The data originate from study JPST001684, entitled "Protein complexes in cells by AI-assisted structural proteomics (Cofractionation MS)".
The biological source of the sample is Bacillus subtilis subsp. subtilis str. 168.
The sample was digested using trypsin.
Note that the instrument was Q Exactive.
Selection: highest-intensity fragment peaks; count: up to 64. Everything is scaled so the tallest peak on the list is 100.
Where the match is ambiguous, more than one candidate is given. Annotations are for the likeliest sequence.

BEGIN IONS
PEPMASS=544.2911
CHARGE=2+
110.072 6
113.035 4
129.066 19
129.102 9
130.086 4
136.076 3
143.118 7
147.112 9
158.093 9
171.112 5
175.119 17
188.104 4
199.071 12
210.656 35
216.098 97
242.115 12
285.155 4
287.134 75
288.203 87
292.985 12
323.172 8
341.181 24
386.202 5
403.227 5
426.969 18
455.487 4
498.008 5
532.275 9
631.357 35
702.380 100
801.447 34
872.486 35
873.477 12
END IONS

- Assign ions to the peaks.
  143.118 [internal-AV-28], 158.093 [y1-17], 171.112 [internal-AV], 175.119 [y1], 188.104 [a2], 199.071 [b2-17], 216.098 [b2], 285.155 [internal-NAV], 287.134 [b3], 288.203 [y2], 386.202 [b4], 403.227 [y3], 532.275 [y4], 702.380 [y6], 801.447 [y7], 872.486 [y8]

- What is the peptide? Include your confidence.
  TNAVAVEDLR (confident)

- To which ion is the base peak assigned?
  At m/z 702.380: y6, corresponding to the last 6 residues (AVEDLR), charge 1+.